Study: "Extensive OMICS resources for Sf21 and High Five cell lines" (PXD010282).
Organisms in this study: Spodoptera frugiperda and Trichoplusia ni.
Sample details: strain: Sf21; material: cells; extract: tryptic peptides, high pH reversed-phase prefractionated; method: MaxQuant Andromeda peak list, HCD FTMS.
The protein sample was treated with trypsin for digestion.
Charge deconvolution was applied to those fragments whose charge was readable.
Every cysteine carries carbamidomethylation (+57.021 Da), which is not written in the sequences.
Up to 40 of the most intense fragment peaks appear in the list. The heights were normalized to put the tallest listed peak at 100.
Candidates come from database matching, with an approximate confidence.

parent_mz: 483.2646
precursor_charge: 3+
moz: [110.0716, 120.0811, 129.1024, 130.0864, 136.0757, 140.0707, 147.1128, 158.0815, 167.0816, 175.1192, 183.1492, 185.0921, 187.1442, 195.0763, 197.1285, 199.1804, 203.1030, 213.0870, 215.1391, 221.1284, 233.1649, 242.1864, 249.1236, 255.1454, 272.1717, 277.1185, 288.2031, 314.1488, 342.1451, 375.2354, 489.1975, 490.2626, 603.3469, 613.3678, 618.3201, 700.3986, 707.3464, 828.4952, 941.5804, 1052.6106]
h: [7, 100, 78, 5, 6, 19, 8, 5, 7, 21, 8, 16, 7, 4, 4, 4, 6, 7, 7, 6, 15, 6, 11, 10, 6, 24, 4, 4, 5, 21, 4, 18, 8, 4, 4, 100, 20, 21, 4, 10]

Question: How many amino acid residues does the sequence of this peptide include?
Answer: The peptide has 12 residues.

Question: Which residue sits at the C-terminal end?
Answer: The residue is arginine (R).

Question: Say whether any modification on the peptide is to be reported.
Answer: Nope.

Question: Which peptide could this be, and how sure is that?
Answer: ETFEIKPIDSIR (99%)

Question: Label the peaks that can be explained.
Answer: y6 = 700.3986, immonium F = 120.0811, internal-FE = 277.1185, y7 = 828.4952, y3 = 375.2354, y1 = 175.1192, y4 = 490.2626, internal-TF = 249.1236, y9-H2O = 1052.6106, y5 = 603.3469, b2-H2O = 213.0870, internal-TF-CO = 221.1284, internal-IK = 242.1864, a2 = 203.1030, y2 = 288.2031, y8 = 941.5804, b4-H2O = 489.1975

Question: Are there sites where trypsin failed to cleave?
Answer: None were missed.

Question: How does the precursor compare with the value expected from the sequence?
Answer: Error in ppm: +0.1 (calculated m/z 483.2646).

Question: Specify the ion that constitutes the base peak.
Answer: Ion: y6. m/z: 700.3986. Corresponds to the last 6 residues (PIDSIR), charge 1+.